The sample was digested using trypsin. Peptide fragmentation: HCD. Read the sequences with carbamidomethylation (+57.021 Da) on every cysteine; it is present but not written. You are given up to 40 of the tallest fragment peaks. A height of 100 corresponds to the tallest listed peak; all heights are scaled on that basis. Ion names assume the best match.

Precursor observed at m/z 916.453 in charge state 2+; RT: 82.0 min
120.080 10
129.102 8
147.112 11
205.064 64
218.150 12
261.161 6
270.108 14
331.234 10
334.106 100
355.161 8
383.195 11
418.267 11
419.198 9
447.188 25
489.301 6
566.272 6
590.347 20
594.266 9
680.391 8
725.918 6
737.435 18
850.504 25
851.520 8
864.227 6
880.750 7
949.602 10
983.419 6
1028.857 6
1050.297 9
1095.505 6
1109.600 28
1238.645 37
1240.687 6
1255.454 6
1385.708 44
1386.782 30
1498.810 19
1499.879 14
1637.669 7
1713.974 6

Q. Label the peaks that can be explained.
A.
  334.106 b3
  205.064 b2
  1385.708 y12
  1238.645 y11
  1109.600 y10
  447.188 b4
  850.504 y8
  590.347 y6
  1498.810 y13
  270.108 b3-CH4SO
  218.150 y2
  147.112 y1
  383.195 b4-CH4SO
  418.267 y4
  331.234 y3
  120.080 immonium F
  594.266 b5
  419.198 a4
  129.102 y1-H2O
  261.161 int LF
  489.301 y5

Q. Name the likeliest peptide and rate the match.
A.
- M(+15.99)GELFECVLFTASLAK - 0.99

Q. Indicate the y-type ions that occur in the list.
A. y1, y2, y3, y4, y5, y6, y8, y10, y11, y12 and y13.

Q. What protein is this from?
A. Carboxy-terminal domain RNA polymerase II polypeptide A small phosphatase 1 (CTDSP1, Q9GZU7), residues 142 to 157; the same sequence is also encoded elsewhere (other genes: 1).

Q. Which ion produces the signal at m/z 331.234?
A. Peak at m/z 331.234, assigned y3: the last 3 residues (LAK), charge 1+.